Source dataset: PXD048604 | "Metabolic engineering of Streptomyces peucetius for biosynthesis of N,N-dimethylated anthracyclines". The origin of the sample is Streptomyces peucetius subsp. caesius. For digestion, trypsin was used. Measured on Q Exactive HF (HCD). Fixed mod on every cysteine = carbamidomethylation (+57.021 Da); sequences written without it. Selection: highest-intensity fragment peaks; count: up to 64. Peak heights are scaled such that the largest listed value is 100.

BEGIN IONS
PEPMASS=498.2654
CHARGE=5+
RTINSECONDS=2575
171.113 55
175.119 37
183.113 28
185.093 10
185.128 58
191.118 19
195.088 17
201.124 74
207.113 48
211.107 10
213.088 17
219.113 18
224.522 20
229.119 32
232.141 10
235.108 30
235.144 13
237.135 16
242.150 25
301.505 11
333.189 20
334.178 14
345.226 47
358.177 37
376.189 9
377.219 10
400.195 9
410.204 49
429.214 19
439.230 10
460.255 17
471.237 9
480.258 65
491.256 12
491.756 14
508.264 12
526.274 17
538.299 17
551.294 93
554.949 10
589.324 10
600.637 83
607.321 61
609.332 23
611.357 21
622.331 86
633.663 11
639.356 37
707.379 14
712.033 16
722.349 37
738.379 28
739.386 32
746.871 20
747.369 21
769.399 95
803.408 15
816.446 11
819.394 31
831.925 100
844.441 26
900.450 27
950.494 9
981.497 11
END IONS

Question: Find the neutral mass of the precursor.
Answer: M = (m/z − 1.00728) × 5 = 2486.291 Da.

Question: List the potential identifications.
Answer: ALAVAYVHGLGPRPEHPDFDAVR [99%]

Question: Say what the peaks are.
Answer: y1 at 175.119, b2 at 185.128, AVA internal at 242.150, VAY internal at 334.178, y3 at 345.226, y7^2 at 410.204, y4 at 460.255, AYVH internal at 471.237, PRPE internal at 480.258, y15^3 at 554.949, y16^3 at 600.637, y5 at 607.321, y17^3 at 633.663, y6 at 722.349, y13^2 at 746.871, y13^2 13C at 747.369, y14^2 at 803.408, y7 at 819.394, y15^2 at 831.925, y16^2 at 900.450

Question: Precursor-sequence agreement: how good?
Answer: Theoretical m/z = 498.2637, thus error = +3.5 ppm.